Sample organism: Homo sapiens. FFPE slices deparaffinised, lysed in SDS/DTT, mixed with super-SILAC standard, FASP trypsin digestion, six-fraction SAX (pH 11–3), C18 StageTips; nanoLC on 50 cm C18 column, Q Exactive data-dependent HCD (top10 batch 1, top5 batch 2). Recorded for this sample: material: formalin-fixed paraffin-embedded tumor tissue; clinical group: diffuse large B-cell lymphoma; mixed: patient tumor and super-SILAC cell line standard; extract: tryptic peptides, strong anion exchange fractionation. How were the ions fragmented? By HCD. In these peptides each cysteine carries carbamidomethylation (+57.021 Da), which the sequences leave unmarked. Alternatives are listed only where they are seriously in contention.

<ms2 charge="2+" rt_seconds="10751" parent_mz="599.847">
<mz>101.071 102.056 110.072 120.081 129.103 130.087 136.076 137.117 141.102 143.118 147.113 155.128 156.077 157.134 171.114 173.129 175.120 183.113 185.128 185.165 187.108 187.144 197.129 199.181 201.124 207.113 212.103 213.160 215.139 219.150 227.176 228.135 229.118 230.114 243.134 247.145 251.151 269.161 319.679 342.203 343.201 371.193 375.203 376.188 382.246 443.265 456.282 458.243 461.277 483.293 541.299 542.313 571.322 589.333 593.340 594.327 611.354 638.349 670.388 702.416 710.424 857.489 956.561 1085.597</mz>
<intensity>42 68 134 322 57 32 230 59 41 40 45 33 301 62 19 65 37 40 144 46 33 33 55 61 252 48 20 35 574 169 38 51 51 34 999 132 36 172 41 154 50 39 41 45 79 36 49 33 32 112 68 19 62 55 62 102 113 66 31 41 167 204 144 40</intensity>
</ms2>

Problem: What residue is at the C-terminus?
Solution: Histidine (H)

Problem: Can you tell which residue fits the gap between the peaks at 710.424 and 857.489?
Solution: Observed 147.065, residue mass 147.068, matched to phenylalanine (F).

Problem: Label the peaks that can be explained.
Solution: [(156.077, "y1 +H"), (269.161, "y2 +L"), (382.246, "y3 +L"), (483.293, "y4 +T"), (611.354, "y5 +Q"), (710.424, "y6 +V"), (857.489, "y7 +F"), (956.561, "y8 +V"), (1085.597, "y9 +E"), (243.134, "b2 +IE"), (342.203, "b3 +V"), (251.151, "y2-H2O"), (593.340, "y5-H2O"), (594.327, "y5-NH3"), (215.139, "a2"), (199.181, "internal-LL-CO"), (201.124, "internal-EV-CO"), (212.103, "internal-QT-H2O"), (219.150, "internal-VF-CO"), (227.176, "internal-LL"), (228.135, "internal-VQ"), (229.118, "internal-EV"), (230.114, "internal-QT"), (247.145, "internal-VF"), (343.201, "internal-QTL"), (375.203, "internal-FVQ"), (376.188, "internal-EVF"), (456.282, "internal-QTLL"), (101.071, "imm Q"), (102.056, "imm E"), (110.072, "imm H"), (120.081, "imm F")]

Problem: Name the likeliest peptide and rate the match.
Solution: IEVFVQTLLH [0.99]

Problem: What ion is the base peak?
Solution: m/z 243.134 is assigned as b2, that is, the first 2 residues (IE), charge 1+.

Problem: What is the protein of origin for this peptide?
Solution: Nuclear cap-binding protein subunit 1 (NCBP1, Q09161), residues 544 to 553.